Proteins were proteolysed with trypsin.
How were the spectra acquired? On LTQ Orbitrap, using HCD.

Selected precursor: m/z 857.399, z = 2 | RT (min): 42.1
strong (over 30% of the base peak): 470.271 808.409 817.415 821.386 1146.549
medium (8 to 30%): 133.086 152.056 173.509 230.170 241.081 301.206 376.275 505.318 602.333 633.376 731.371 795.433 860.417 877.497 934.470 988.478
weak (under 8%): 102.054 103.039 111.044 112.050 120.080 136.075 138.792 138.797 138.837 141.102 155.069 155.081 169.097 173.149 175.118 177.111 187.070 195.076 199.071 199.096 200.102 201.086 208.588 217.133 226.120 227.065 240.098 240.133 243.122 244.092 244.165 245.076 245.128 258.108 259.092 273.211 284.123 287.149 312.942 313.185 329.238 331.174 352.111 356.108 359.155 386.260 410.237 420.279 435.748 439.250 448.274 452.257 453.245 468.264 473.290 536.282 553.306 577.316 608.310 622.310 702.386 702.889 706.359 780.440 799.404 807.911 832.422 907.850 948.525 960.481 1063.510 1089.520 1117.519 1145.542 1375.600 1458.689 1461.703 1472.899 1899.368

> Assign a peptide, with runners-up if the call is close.
(tmt)-AFEEDIET(ph)PPTR (very high, 99%)

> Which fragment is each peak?
102.054  E immonium
120.080  F immonium
175.118  y1
227.065  int. ED-18
230.170  cleaved tag
241.081  int. EE-18
245.076  int. ED
259.092  int. EE
273.211  a1
301.206  b1
420.279  a2
448.274  b2
452.257  y4-18
453.245  y4-17
470.271  y4
553.306  y5-98
577.316  b3
706.359  b4
795.433  y7-98
808.409  precursor-98^2
821.386  b5
934.470  b6
1063.510  b7
1146.549  b8-98

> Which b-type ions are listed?
b1, b2, b3, b4, b5, b6 and b7.